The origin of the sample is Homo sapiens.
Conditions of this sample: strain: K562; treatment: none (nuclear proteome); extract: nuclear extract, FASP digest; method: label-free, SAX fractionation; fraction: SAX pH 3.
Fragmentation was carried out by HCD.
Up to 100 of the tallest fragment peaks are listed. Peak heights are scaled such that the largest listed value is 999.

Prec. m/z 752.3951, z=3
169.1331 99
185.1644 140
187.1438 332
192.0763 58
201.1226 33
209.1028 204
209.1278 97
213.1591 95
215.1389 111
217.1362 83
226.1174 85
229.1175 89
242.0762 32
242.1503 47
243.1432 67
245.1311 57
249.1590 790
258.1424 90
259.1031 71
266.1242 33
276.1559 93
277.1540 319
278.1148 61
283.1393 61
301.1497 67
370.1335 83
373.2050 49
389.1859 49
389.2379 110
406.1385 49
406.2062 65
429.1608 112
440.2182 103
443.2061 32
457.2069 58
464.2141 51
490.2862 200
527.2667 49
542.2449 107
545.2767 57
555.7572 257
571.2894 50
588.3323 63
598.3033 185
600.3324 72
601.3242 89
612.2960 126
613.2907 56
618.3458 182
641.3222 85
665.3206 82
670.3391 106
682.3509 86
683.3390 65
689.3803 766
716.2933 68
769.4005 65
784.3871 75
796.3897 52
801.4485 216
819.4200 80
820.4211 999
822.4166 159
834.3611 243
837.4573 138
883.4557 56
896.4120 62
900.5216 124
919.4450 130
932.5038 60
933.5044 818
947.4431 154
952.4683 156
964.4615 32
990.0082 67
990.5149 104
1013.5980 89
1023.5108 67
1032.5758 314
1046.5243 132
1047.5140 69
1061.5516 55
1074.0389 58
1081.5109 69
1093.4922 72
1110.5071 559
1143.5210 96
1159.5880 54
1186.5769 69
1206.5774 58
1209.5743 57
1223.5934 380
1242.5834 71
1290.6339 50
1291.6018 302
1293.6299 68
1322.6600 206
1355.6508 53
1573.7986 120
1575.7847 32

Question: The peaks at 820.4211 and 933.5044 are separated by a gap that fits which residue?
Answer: Subtraction gives 113.0833, which matches the residue mass of leucine or isoleucine (L/I) (113.0841).

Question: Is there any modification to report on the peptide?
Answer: None.

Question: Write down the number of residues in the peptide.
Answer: Peptide length = 19 residues.

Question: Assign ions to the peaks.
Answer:
- 276.1559: y2
- 389.2379: y3
- 490.2862: y4
- 618.3458: y5
- 689.3803: y6
- 820.4211: y7
- 933.5044: y8
- 1032.5758: y9
- 1573.7986: y14
- 990.0082: y17(2+)
- 277.1540: b2
- 440.2182: b3
- 682.3509: b5
- 1110.5071: b9
- 555.7572: b9(2+)
- 1223.5934: b10
- 612.2960: b10(2+)
- 1322.6600: b11
- 819.4200: b14(2+)
- 990.5149: b17(2+)
- 258.1424: y2-H2O
- 600.3324: y5-H2O
- 601.3242: y5-NH3
- 665.3206: b5-NH3
- 1093.4922: b9-NH3
- 1206.5774: b10-NH3
- 1046.5243: b18-NH3(2+)
- 249.1590: a2
- 185.1644: internal IV-CO
- 187.1438: internal TL-CO
- 201.1226: internal DI-CO
- 213.1591: internal IV
- 215.1389: internal TL
- 217.1362: internal LM-CO
- 229.1175: internal DI
- 243.1432: internal NK
- 245.1311: internal LM
- 278.1148: internal YN
- 283.1393: internal AQT-H2O
- 301.1497: internal AQT
- 406.2062: internal YNK
- 429.1608: internal PTDD
- 542.2449: internal PTDDI

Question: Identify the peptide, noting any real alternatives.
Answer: {"YIYNKPTDDIVLMAQTLEK": "near certain"}

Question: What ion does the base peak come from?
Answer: The signal at m/z 820.4211 corresponds to y7, namely the last 7 residues (MAQTLEK), charge 1+.

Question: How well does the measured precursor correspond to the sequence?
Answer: We calculate m/z 752.3925, so the error is +3.5 ppm.

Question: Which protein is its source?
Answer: Bromodomain-containing protein 2 (BRD2, P25440), residues 153 to 171.